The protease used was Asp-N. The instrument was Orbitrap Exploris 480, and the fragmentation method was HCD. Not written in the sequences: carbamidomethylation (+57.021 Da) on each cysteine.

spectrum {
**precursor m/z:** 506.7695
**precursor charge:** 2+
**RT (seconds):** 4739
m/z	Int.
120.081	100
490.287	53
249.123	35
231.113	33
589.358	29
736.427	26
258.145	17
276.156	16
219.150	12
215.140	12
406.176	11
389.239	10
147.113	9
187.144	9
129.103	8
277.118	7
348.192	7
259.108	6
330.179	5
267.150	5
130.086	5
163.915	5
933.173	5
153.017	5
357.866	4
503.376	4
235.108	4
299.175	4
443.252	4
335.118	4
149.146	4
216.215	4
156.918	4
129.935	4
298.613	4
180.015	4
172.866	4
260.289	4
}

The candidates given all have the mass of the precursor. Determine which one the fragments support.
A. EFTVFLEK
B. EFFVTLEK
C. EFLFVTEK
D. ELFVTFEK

EFFVTLEK, choice B. Counting the matched b and y ions gives 5 for A, 7 for B, 4 for C and 2 for D.

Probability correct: 0.99
Fragment matches: 120.081 -> Imm-F, 129.103 -> y1-H2O+, 130.086 -> y1-NH3+, 147.113 -> y1+, 187.144 -> internal TL-CO, 215.140 -> internal TL, 249.123 -> a2+, 258.145 -> y2-H2O+, 259.108 -> b2-H2O+, 276.156 -> y2+, 277.118 -> b2+, 330.179 -> internal FVT-H2O, 348.192 -> internal FVT, 389.239 -> y3+, 406.176 -> b3-H2O+, 443.252 -> internal VTLE, 490.287 -> y4+, 589.358 -> y5+, 736.427 -> y6+